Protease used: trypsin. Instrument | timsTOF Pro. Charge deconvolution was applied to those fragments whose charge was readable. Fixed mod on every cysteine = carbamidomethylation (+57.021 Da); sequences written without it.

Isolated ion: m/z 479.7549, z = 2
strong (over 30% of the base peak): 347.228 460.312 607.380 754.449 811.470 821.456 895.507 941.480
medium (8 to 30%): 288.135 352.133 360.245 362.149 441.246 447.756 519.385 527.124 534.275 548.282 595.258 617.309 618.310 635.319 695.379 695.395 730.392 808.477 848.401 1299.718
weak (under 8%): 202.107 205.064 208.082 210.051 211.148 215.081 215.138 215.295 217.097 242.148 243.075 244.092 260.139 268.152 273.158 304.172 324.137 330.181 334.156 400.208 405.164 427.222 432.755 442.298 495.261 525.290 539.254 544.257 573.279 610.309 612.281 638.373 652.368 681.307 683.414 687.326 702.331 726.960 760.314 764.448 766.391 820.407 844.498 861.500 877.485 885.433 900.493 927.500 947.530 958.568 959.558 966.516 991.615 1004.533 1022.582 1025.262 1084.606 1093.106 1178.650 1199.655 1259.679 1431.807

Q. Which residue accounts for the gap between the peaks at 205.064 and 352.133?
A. A residue mass of 147.068, that of phenylalanine (F), matches the observed gap of 147.069.

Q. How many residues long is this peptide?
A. 8 residues.

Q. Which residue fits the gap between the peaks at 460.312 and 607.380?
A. The gap comes to 147.068. The residue that fits is phenylalanine (F), residue mass 147.068.

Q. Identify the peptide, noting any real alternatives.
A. M[Oxidation]GFFLSLK
Estimated probability: 99%

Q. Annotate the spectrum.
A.
205.064	b2
288.135	b3-CH4SO
324.137	a3
347.228	y3
352.133	b3
442.298	y4-H2O
447.756	parent-CH4SO^2
460.312	y4
495.261	internal FFLS
548.282	b5-CH4SO
607.380	y5
612.281	b5
635.319	b6-CH4SO
681.307	b6-H2O
754.449	y6
811.470	y7

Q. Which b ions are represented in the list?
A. b2, b3 and b5.

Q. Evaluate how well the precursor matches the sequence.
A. By calculation the m/z is 479.7570, which means an error of -4.3 ppm.

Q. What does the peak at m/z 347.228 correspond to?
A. The peak at m/z 347.228 is assigned to y3, which represents the last 3 residues (SLK), charge 1+.

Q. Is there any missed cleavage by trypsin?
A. None were missed.